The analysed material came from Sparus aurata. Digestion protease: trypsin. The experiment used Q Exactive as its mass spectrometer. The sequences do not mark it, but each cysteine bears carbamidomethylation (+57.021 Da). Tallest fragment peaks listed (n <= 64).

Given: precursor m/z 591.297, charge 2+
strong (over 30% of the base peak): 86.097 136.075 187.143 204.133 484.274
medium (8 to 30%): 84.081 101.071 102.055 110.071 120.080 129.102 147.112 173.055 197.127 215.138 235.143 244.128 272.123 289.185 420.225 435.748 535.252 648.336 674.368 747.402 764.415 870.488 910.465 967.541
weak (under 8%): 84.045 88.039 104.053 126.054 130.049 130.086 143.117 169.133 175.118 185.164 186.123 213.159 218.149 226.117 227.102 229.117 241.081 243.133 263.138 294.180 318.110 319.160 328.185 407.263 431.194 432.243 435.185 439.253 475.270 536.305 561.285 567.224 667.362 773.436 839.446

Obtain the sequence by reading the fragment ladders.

For precursor m/z 591.297 and charge 2+: neutral mass 1180.579 Da.

Reading the y ions from the C-terminus, with water plus a proton (19.018) as the start:
y1 147.112: +128.094 = K
y2 218.149: +71.037 = A
y3 289.185: +71.036 = A
y4 420.225: +131.040 = M
y5 535.252: +115.027 = D
y6 648.336: +113.084 = L/I
y7 747.402: +99.066 = V
y8 910.465: +163.063 = Y
From the last y ion to the intact peptide (MH+): 271.12 = a gap, perhaps D + R

b fragments, read from the N-terminus, starting with one proton (1.007):
b2 173.055: +172.048 = a gap, perhaps D + G
b3 272.123: +99.068 = V
b4 435.185: +163.062 = Y

What the steps support is [gap 172.048]VYVLDMAAK; they leave the rest open. Mass does not tell L from I, so L stands for either.

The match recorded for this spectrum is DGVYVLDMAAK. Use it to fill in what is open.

The gap of 172.048 is DG, calculated 172.048.
Whole peptide: calculated 1180.580 Da, measured 1180.579.

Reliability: very high
Peak annotations:
m/z 147.112: y1
m/z 218.149: y2
m/z 289.185: y3
m/z 420.225: y4
m/z 535.252: y5
m/z 648.336: y6
m/z 747.402: y7
m/z 910.465: y8
m/z 173.055: b2
m/z 272.123: b3
m/z 435.185: b4
m/z 129.102: y1-H2O
m/z 130.086: y1-NH3
m/z 88.039: a1
m/z 244.128: a3
m/z 318.110: internal DMA
m/z 328.185: internal VLD
m/z 431.194: internal LDMA
m/z 84.081: immonium K-NH3
m/z 86.097: immonium L/I
m/z 104.053: immonium M
m/z 136.075: immonium Y
Another precursor seems to contribute: TLPPVLELDGK (2+, m/z 591.34): y2 204.133, b2 215.138, y3 319.160, y4 432.243, y5 561.285, y6 674.368, y7 773.436, y8 870.488, y9 967.541